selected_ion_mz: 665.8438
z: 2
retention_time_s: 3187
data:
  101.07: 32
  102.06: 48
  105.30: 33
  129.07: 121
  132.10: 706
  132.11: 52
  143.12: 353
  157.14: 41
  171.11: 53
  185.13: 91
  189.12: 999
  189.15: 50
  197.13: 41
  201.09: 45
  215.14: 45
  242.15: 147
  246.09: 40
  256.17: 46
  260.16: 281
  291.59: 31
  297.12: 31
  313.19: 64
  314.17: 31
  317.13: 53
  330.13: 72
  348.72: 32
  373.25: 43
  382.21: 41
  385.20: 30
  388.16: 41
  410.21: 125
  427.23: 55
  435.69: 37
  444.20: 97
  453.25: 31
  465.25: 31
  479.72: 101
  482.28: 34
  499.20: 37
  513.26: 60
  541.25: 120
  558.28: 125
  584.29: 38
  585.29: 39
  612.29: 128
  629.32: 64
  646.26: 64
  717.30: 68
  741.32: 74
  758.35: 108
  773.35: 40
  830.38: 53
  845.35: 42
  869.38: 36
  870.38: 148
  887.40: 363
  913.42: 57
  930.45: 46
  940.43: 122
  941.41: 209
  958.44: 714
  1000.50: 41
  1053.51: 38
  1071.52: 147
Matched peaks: y1 (132.10), y2 (189.12), y3 (260.16), y4 (373.25), b2 (129.07), b3 (242.15), b4 (313.19), b5 (427.23), b6 (558.28), b7 (629.32), b8 (758.35), b9 (887.40), b10 (958.44), b11 (1071.52), y2-H2O (171.11), y10-H2O (1000.50), b5-NH3 (410.21), b6-NH3 (541.25), b7-NH3 (612.29), b8-NH3 (741.32), b9-H2O (869.38), b9-NH3 (870.38), b10-H2O (940.43), b10-NH3 (941.41), b11-H2O (1053.51), a2 (101.07), a10 (930.45), int. LA-CO (157.14), int. LA (185.13), int. AE (201.09), int. NM (246.09), int. ALA (256.17), int. ANM (317.13), int. AEE (330.13), imm(E) (102.06)
Ranked matches: {"AGLANMAEEALAGL": "high"}
Theoretical neutral mass: 1329.6599 Da; Precursor mass error: +9.9 ppm; Cleavages seen: 12 of 13; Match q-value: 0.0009; Protein match: Uncharacterized protein (SAMN02745219_03056, A0A1M6L4V5); Protein positions: 20-33; Measured neutral mass: 1329.673 Da; Stretches of unproven order: A1-G2

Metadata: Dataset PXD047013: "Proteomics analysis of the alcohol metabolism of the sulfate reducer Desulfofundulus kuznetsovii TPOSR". Organism of origin: Desulfofundulus sp. TPOSR. The sample: strain: TPOSR (DSM 110707); genome: GCF_011393055.1; material: cells; treatment: methanol (20 mM) as electron donor; time: mid-exponential phase. The sample was digested using trypsin. Instrument: Orbitrap Exploris 480; fragmentation: HCD.